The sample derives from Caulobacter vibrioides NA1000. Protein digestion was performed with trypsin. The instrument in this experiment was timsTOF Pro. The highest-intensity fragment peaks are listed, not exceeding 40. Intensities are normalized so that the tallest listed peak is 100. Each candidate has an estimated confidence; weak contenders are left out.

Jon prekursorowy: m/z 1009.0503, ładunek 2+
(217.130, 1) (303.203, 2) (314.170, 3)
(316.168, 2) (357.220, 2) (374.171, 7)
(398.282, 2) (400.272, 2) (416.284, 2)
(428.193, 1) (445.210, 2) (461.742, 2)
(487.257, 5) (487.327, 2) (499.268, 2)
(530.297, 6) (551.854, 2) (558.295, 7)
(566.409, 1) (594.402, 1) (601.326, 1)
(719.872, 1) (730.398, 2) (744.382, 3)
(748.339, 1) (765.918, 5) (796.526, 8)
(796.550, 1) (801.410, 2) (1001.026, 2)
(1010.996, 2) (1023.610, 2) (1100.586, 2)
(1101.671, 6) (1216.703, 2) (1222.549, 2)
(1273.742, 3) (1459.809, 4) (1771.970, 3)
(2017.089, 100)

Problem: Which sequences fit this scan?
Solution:
- MIEIAWGDPAHPVLALVGK | 99%

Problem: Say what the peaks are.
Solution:
ion	m/z
precursor	2017.089
y8	796.526
b3	374.171
b5	558.295
y11	1101.671
a5	530.297
y15^2	765.918
b4	487.257
y14	1459.809
b6	744.382
int EIA	314.170
y13	1273.742
y5	487.327
y4	416.284
y14^2	730.398
b7	801.410
y3	303.203
y12	1216.703